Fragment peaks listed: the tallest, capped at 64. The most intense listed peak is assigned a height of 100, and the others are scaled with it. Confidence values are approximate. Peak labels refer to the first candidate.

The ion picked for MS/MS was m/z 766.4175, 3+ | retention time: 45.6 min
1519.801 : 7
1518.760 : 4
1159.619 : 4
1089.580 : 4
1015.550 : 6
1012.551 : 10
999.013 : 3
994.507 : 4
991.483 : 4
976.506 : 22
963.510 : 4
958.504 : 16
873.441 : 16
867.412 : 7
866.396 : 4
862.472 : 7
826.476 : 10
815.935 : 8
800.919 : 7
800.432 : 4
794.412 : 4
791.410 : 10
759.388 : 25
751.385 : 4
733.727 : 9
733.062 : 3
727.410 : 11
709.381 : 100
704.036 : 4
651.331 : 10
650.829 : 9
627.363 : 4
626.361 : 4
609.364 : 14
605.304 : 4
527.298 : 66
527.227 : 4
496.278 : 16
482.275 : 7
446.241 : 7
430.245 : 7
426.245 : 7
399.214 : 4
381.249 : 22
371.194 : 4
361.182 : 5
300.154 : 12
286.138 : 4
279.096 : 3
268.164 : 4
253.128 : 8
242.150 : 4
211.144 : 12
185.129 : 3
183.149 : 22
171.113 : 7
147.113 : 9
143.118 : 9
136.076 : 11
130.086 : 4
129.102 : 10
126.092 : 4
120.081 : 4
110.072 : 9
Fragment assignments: 147.113: y1 +K; 430.245: y3 +PW; 527.298: y4 +P; 626.361: y5 +V; 727.410: y6 +T; 826.476: y7 +V; 482.275: y8++ +H; 759.388: y13++; 815.935: y14++ +L; 873.441: y15++ +D; 1015.550: y17++ +LK(carb); 171.113: b2 +VA; 268.164: b3 +P; 381.249: b4 +L; 129.102: y1-H2O; 130.086: y1-NH3; 143.118: a2; 110.072: immonium H
First choice: VAPLK(carb)DLPVNDEHVTVPPWK
How sure: likely, 75%
Also possible: (carb)-VAPLKDLPVNDEHVTVPPWK - unlikely, 15%
Positional isomers that this scan does not fully resolve.
Taxon: Homo sapiens

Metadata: Sample organism: Homo sapiens. The digesting enzyme was trypsin. These are HCD spectra.